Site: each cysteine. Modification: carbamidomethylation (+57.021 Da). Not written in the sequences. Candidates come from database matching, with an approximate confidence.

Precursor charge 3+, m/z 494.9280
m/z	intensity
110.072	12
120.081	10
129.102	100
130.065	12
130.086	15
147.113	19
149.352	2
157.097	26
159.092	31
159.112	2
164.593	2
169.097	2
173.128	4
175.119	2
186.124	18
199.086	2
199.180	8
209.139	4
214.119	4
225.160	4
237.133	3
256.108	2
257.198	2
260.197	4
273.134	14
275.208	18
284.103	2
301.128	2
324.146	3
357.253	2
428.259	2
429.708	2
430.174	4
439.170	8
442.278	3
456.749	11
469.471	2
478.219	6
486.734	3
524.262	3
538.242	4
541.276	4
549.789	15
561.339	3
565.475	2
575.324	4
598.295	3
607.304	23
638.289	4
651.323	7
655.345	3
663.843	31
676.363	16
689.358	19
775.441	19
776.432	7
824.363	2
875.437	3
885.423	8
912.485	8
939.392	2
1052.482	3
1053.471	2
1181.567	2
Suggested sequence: (+43.01)-ILDWHVANTDKK, probability 99%
Formula: C66H103N19O20; Theoretical neutral mass: 1481.7627 Da; Precursor mass error: -0.3 ppm; Neutral mass: 1481.762 Da
Fragment annotation:
* 147.113 = y1
* 275.208 = y2
* 676.363 = y6
* 912.485 = y8
* 456.749 = y8++
* 549.789 = y9++
* 607.304 = y10++
* 663.843 = y11++
* 157.097 = b1
* 130.086 = y1-NH3
* 257.198 = y2-H2O
* 541.276 = y9-NH3++
* 598.295 = y10-H2O++
* 129.102 = a1
* 209.139 = HV-CO internal
* 237.133 = HV internal
* 324.146 = WH internal
* 439.170 = DWH internal
* 538.242 = DWHV internal
* 110.072 = imm H
* 159.092 = imm W

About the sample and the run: In terms of species, the sample is from Homo sapiens. Sample conditions: run type: fraction series; strain: Hep3B; material: cells; health: hepatocellular carcinoma; method: Q Exactive, data-dependent LC-MS/MS; fraction: fraction 11. Fragment ions were generated by HCD.